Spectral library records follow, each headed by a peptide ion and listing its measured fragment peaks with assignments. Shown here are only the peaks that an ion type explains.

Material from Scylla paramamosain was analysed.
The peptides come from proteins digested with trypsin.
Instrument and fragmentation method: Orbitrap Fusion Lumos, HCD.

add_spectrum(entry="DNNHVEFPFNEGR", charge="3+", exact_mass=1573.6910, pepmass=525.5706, data={102.055: (9, "imm E"), 110.071: (75, "imm H"), 120.081: (100, "imm F"), 158.092: (15, "y1-NH3"), 175.119: (43, "y1"), 232.140: (29, "y2"), 361.183: (11, "y3"), 453.184: (23, "a4"), 458.200: (11, "y4-NH3"), 475.226: (51, "y4"), 481.179: (39, "b4"), 552.253: (10, "a5"), 580.247: (26, "b5"), 622.294: (51, "y5"), 709.290: (42, "b6"), 719.347: (41, "y6"), 856.359: (18, "b7")})
Conf.: high, 99%

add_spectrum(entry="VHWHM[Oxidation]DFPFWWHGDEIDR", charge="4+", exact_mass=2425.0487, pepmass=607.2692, data={110.071: (95, "imm H"), 120.081: (51, "imm F"), 159.092: (77, "imm W"), 175.119: (50, "y1"), 209.140: (11, "a2"), 217.134: (29, "internal FP-CO"), 237.135: (32, "b2"), 245.129: (24, "internal FP"), 296.151: (15, "internal HW-CO"), 324.146: (35, "internal HW"), 403.230: (12, "y3"), 411.671: (19, "b6 2+"), 421.194: (43, "y7 2+"), 423.214: (13, "b3"), 431.208: (14, "internal PFW"), 532.273: (40, "y4"), 586.208: (12, "internal WHM[Oxidation]D"), 647.300: (12, "y5"), 704.321: (100, "y6"), 841.380: (88, "y7"), 1027.460: (47, "y8"), 1213.539: (19, "p 2+")})
Conf.: high, 98%

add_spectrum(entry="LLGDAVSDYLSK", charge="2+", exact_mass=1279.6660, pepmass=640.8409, data={129.102: (23, "y1-H2O"), 136.076: (73, "imm Y"), 143.118: (9, "internal LG-CO"), 147.113: (11, "y1"), 171.113: (9, "internal LG"), 173.128: (12, "internal LS-CO"), 199.180: (100, "a2"), 201.123: (14, "internal LS"), 227.175: (23, "b2"), 234.145: (35, "y2"), 244.093: (22, "internal GDA"), 286.140: (19, "internal LGD"), 343.161: (12, "internal GDAV"), 347.229: (20, "y3"), 357.177: (10, "internal LGDA"), 366.130: (28, "internal SDY"), 510.292: (27, "y4"), 625.319: (10, "y5"), 712.351: (33, "y6"), 811.420: (14, "y7"), 882.456: (14, "y8"), 1054.505: (37, "y10")})
Conf.: high, 99%

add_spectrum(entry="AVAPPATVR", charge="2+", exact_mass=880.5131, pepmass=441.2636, data={112.087: (4, "imm R-NH3"), 141.102: (17, "internal AP-CO"), 143.118: (48, "a2"), 158.092: (7, "y1-NH3"), 169.097: (11, "internal AP"), 171.113: (32, "b2"), 173.128: (5, "internal TV-CO"), 175.119: (34, "y1"), 201.123: (6, "internal TV"), 242.150: (4, "b3"), 266.150: (4, "internal APP"), 270.145: (4, "internal PAT"), 272.166: (21, "y5 2+"), 320.693: (20, "y6 2+"), 375.235: (7, "y3"), 446.272: (14, "y4"), 526.297: (7, "y5-NH3"), 543.325: (100, "y5"), 622.367: (4, "y6-H2O"), 623.351: (9, "y6-NH3"), 640.377: (45, "y6"), 711.414: (34, "y7")})
Conf.: high, 99%